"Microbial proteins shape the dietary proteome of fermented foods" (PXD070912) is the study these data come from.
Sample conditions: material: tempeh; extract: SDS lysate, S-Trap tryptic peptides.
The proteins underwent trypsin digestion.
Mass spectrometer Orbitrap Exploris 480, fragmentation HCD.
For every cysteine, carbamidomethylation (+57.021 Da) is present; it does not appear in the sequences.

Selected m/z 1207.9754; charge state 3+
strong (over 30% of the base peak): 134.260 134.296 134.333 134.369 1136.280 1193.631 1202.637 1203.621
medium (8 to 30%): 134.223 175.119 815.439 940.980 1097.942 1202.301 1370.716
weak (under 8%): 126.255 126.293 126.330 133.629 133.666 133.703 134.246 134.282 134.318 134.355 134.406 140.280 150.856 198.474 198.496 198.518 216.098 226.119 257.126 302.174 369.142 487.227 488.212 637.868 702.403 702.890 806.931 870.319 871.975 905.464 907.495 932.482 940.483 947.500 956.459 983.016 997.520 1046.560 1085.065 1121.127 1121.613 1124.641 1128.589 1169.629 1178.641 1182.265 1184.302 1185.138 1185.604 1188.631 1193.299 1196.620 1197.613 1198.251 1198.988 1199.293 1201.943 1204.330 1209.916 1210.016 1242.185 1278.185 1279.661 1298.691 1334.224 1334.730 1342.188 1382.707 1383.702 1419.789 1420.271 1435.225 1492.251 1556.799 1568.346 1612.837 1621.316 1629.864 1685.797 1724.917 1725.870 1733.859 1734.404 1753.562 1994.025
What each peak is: {"175.119": "y1 +R", "637.868": "y10^2", "702.403": "y11^2 +E", "1629.864": "y13 +PE", "815.439": "y13^2", "871.975": "y14^2 +L", "907.495": "y15^2 +A", "1121.127": "y19^2", "1242.185": "y22^2 +GAN", "1334.224": "y24^2 +LA", "1419.789": "y26^2 +GN", "1568.346": "y29^2 +PSI", "1097.942": "y30^3 +R", "1136.280": "y31^3 +D", "216.098": "b2 +TN", "487.227": "b4 +DR", "1196.620": "b12", "940.483": "b19^2", "1612.837": "y13-NH3", "806.931": "y13-NH3^2", "1724.917": "y14-H2O", "1169.629": "y20-NH3^2", "1202.301": "prec-NH3^3", "940.980": "b19^2 isotope", "1202.637": "prec-NH3^3 isotope", "1334.730": "y24^2 isotope"}
Top candidate: TNDRPSIGNLAGANSLLNALPEEVIQQTFNLRR
Estimated confidence: 90%
Mods: none
Elemental formula: C155H257N49O51
Monoisotopic mass: 3620.9023 Da
Precursor mass error: +0.6 ppm
Bonds covered: 14 of 32
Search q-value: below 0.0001
Measured neutral mass: 3620.904 Da
Residues whose order the peaks leave open: T1-N2, P5-I7, G8-N9, L10-A11, A13-N14, S15-N18, P21-E22, V24-R32